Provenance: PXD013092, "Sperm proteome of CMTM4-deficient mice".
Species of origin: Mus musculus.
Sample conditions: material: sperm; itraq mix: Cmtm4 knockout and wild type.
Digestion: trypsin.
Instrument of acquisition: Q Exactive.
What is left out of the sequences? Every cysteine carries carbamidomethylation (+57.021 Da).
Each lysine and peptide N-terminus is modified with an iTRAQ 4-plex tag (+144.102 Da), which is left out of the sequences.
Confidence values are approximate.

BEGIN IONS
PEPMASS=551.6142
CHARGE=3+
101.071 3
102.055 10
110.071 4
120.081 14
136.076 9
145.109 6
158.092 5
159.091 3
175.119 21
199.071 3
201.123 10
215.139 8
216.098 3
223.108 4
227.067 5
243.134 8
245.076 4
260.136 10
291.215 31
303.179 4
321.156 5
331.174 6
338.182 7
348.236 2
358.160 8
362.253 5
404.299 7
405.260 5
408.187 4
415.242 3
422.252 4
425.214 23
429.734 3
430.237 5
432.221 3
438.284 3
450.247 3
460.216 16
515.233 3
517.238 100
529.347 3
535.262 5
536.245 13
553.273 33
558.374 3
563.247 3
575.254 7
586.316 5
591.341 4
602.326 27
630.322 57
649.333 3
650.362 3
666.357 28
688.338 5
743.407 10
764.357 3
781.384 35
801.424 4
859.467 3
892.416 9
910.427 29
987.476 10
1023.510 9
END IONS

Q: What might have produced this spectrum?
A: {"DAEGILEDLQSYR": "almost certain"}

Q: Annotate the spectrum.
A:
immonium Q	101.071
immonium E	102.055
immonium Y	136.076
tag ion	145.109
y1-NH3	158.092
y1	175.119
int. LE-CO	215.139
int. QS	216.098
int. ED-H2O	227.067
int. LE	243.134
int. ED	245.076
b1	260.136
a2	303.179
y2-NH3	321.156
b2	331.174
y2	338.182
int. LED	358.160
y3-NH3	408.187
y3	425.214
a3	432.221
b3	460.216
b4	517.238
y4-H2O	535.262
y4-NH3	536.245
y4	553.273
a5	602.326
b5	630.322
y5-NH3	649.333
y5	666.357
b6	743.407
y6-NH3	764.357
y6	781.384
y7-H2O	892.416
y7	910.427
b8	987.476
y8	1023.510

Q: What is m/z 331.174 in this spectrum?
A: m/z 331.174: b2, the first 2 residues (DA), charge 1+.

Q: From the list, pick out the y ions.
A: y1, y2, y3, y4, y5, y6, y7 and y8.

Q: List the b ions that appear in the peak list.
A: b1, b2, b3, b4, b5, b6 and b8.